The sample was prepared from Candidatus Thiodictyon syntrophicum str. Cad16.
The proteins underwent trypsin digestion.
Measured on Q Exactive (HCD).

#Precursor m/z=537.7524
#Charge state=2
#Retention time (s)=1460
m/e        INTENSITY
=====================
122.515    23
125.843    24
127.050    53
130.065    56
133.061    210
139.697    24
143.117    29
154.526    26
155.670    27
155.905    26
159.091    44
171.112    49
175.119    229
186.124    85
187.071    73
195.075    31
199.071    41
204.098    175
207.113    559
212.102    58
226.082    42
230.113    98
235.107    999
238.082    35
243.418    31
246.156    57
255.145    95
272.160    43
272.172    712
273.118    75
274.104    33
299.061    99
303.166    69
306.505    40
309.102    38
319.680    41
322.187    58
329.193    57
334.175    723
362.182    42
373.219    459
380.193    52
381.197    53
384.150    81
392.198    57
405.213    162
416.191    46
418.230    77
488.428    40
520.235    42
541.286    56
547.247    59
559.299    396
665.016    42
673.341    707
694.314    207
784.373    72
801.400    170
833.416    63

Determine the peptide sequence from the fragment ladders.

Precursor m/z = 537.7524, charge = 2+, neutral mass = 1073.490 Da.

y series, reading in from the C-terminus, initial value water plus a proton (19.018):
y1 175.119: +156.101 = R
y2 272.172: +97.053 = P
y3 373.219: +101.047 = T
y4 559.299: +186.080 = W
y5 673.341: +114.042 = N
y6 801.400: +128.059 = Q
From the end of the y ladder to the whole peptide (MH+): 273.10 = a gap, perhaps S + W

From these steps alone: (273.10 Da)QNWTPR.

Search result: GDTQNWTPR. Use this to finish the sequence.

GDT weighs 273.096, for the gap of 273.10.
Calculated mass 1073.489 Da; observed 1073.490 Da.

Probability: 0.99
Fragment ions: [(159.091, "immonium W"), (175.119, "y1"), (255.145, "y2-NH3"), (272.172, "y2"), (274.104, "b3"), (373.219, "y3"), (384.150, "b4-H2O"), (392.198, "y6-H2O^2+"), (541.286, "y4-H2O"), (559.299, "y4"), (673.341, "y5"), (784.373, "y6-NH3"), (801.400, "y6")]